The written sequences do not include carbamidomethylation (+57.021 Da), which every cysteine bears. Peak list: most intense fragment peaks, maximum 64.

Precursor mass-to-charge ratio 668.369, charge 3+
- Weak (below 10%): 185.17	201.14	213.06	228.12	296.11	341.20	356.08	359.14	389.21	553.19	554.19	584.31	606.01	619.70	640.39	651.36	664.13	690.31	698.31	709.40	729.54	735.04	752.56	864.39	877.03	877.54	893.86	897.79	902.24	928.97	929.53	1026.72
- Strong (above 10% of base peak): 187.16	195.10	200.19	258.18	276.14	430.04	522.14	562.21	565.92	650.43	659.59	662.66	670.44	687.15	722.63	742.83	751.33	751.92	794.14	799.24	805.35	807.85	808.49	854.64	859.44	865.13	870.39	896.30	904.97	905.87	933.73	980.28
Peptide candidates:
1) HGTVASRPPVQIEELIEK | 0.99
Modified residues: none; Elemental formula: C88H147N25O28; Monoisotopic mass: 2002.0847 Da; Bonds covered: 12 of 17; Protein match: Cytokine receptor-like factor 3 (Crlf3, Q9Z2L7); Observed mass: 2002.085 Da
Matched peaks:
195.10 → b2
258.18 → y2-18
276.14 → y2
296.11 → b3
389.21 → y3
553.19 → b6
565.92 → b11(2+)
662.66 → precursor-18(3+)
687.15 → b13(2+)
709.40 → b7
751.33 → b14(2+)
805.35 → y14(2+)
807.85 → b15(2+)
854.64 → y15(2+)
864.39 → b16(2+)
904.97 → y16(2+)
928.97 → b17(2+)
933.73 → y17(2+)

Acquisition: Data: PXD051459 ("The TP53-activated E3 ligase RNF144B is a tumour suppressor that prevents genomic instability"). Sample from Mus musculus. Sample conditions: material: oncogene-expressing (E1A, HRas G12V) mouse embryonic fibroblasts; genotype: control shRNA (Renilla); medium: DMEM with 10% FBS. Proteins were proteolysed with trypsin. Tandem mass spectra were obtained on Orbitrap Eclipse by means of HCD fragmentation. Fragments were measured at unit resolution, so match them within 0.5 m/z.